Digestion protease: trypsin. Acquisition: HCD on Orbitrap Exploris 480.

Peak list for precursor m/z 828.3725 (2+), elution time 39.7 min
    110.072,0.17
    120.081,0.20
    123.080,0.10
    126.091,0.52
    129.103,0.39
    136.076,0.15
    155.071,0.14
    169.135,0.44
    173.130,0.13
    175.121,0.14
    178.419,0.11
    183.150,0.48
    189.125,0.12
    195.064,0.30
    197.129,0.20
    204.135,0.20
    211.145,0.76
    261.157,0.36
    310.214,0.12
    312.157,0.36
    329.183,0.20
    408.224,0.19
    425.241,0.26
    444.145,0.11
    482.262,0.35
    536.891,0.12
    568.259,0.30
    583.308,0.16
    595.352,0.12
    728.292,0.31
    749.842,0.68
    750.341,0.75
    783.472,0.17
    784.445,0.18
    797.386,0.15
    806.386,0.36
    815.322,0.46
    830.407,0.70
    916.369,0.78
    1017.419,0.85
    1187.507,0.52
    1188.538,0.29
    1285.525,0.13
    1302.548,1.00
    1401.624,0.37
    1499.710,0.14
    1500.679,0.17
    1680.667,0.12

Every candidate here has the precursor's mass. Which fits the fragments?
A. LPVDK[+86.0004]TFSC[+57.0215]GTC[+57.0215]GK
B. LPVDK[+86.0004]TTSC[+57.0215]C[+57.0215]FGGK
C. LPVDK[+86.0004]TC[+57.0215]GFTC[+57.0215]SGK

Best fit: B

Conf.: very high
Peak annotations: {"204.14": "y2", "261.16": "y3", "408.22": "y4", "568.26": "y5", "728.29": "y6", "815.32": "y7", "916.37": "y8", "1017.42": "y9", "211.15": "b2", "310.21": "b3", "425.24": "b4", "129.10": "y1-18", "183.15": "a2", "312.16": "int. PVD", "120.08": "imm(F)"}